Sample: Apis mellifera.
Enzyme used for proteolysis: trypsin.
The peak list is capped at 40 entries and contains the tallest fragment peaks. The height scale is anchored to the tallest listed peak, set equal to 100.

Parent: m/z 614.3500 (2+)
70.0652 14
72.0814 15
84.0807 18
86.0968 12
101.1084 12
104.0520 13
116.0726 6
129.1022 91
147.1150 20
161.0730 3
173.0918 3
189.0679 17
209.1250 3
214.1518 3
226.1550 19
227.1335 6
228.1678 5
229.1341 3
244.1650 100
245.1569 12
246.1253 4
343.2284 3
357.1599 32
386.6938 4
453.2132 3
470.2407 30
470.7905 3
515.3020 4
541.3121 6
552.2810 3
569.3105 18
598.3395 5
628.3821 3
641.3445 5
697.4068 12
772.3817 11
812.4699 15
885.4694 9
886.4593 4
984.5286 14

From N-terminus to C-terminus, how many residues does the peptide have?
Number of residues: 11.

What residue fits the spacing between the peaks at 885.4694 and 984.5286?
A gap of 99.0592 fits valine (V), residue mass 99.0684.

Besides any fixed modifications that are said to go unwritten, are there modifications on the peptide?
No, none to report.

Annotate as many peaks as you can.
y1 +K	147.1150
y2 +P	244.1650
y3 +V	343.2284
y7	812.4699
y8++ +K	470.7905
b2 +MG	189.0679
b7	772.3817
b7++	386.6938
b8 +L	885.4694
b9 +V	984.5286
b10++ +P	541.3121
y1-H2O	129.1022
y2-H2O	226.1550
y2-NH3	227.1335
a2	161.0730
internal VK	228.1678
internal PMQ	357.1599
internal PMQL	470.2407
internal PMQLV	569.3105
immonium P	70.0652
immonium V	72.0814
immonium K-NH3	84.0807
immonium L/I	86.0968
immonium K	101.1084
immonium M	104.0520
b8 iso1	886.4593

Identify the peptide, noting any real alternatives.
MGVKPMQLVPK - 99%

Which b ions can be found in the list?
b2, b7, b8, b9 and b10.

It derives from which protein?
Uncharacterized protein LOC410520 (LOC410520, A0A7M7R6S7), residues 423 to 433.

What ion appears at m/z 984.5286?
You are looking at b9 at m/z 984.5286, which corresponds to the first 9 residues (MGVKPMQLV), charge 1+.